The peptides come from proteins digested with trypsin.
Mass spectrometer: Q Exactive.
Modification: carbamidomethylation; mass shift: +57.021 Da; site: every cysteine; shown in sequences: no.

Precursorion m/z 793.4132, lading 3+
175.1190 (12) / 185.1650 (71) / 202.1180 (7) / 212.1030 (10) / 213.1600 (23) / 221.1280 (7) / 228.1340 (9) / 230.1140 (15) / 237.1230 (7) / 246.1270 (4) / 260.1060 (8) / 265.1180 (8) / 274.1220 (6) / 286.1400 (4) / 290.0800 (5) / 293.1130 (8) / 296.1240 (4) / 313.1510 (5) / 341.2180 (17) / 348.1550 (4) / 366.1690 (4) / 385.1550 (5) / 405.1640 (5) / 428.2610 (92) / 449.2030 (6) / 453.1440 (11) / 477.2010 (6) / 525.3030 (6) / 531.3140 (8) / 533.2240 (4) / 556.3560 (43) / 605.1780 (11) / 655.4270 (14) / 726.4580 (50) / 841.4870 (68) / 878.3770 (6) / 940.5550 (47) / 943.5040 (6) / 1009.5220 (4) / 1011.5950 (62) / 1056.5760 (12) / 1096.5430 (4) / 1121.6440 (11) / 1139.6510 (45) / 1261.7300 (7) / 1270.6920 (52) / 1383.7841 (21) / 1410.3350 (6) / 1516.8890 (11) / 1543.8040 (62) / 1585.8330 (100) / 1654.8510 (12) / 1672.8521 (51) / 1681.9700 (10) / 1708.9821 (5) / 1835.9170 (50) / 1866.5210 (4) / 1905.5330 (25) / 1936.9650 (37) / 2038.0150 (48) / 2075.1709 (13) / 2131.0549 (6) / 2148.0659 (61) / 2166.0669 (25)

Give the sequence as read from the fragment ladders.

With a charge of 3+, the precursor at m/z 793.4132 amounts to 2377.218 Da as a neutral molecule.

The y-ion series, read from the C-terminus, with a start of 19.018 (water plus a proton):
y1 175.1190: +156.1012 = R
y 428.2610: +253.1420 = a mass that would fit P + R
y 556.3560: +128.0950 = K
y 655.4270: +99.0710 = V
y 726.4580: +71.0310 = A
y 841.4870: +115.0290 = D
y 940.5550: +99.0680 = V
y 1011.5950: +71.0400 = A
y 1139.6510: +128.0560 = Q
y 1270.6920: +131.0410 = M
y 1383.7841: +113.0921 = L/I
y 1543.8040: +160.0199 = C(+57.02)
y 1672.8521: +129.0481 = E
y 1835.9170: +163.0649 = Y
y 1936.9650: +101.0480 = T
y 2038.0150: +101.0500 = T
y 2166.0669: +128.0519 = Q
From the last y ion up to MH+: 212.16 = a mass that would fit L/I + V

The b series goes from the N-terminus, and its starting value is a proton (1.007):
b2 213.1600: +212.1527 = a mass that would fit L/I + V
b3 341.2180: +128.0580 = Q

These steps get as far as [212.1527 Da]QTTYECLMQAVDAVK[253.1420 Da]R, leaving the gaps open. L = Leu or Ile.

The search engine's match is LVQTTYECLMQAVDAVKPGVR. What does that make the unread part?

212.1527: LV, 212.152 by calculation
253.1420: PGV, 253.143 by calculation
Peptide mass: 2377.213 Da (calculated).

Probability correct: 0.99
Labelled peaks: y1 (175.1190); a2 (185.1650); int. QT-28 (202.1180); int. QT-18 (212.1030); b2 (213.1600); int. VQ (228.1340); int. QT (230.1140); int. TY-28 (237.1230); int. CL-28 (246.1270); int. MQ (260.1060); int. TY (265.1180); int. CL (274.1220); int. AVD (286.1400); int. EC (290.0800); int. YE (293.1130); b3 (341.2180); int. CLM (405.1640); y4 (428.2610); int. YEC (453.1440); b5-18 (525.3030); int. CLMQ (533.2240); y5 (556.3560); y6 (655.4270); y7 (726.4580); y8 (841.4870); y9 (940.5550); y10 (1011.5950); y11-18 (1121.6440); y11 (1139.6510); y12 (1270.6920); y13 (1383.7841); y14 (1543.8040); y15-18 (1654.8510); y15 (1672.8521); y16 (1835.9170); y17 (1936.9650); y18 (2038.0150); y19-18 (2148.0659); y19 (2166.0669)